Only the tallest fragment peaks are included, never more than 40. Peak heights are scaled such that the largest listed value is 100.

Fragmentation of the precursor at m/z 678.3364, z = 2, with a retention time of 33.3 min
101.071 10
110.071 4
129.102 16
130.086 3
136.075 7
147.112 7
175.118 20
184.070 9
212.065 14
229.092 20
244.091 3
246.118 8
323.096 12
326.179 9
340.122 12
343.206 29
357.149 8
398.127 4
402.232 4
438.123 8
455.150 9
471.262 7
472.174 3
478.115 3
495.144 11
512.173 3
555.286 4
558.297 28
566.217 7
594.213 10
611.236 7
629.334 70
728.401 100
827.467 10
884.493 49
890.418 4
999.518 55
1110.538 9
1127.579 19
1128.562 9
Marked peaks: Imm-Q 101.071 | y1 175.118 | b2-NH3 212.065 | b2 229.092 | int. QD 244.091 | y3-NH3 326.179 | b3-NH3 340.122 | y3 343.206 | b3 357.149 | b4-NH3 455.150 | y4 471.262 | b4 472.174 | b5-NH3 512.173 | y11-H2O++ 555.286 | y5 558.297 | b6-NH3 611.236 | y6 629.334 | y7 728.401 | y8 827.467 | y9 884.493 | y10 999.518 | y11 1127.579
Candidate: NNQDGVVASQPAR, probability 0.99
Chemical formula: C54H90N20O21
Theoretical neutral mass: 1354.6589 Da
Precursor error: -0.5 ppm
Matched intensity: 78%
Bonds covered: 10 of 12

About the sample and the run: The study's record names Macaca mulatta and Rattus norvegicus. Sample details: material: dorsolateral prefrontal cortex; time: 15.5 years of age; age group: young; extract: heat-stable fraction, total lysate (unenriched). Protein digestion was performed with trypsin. What were the spectra measured on? Q Exactive.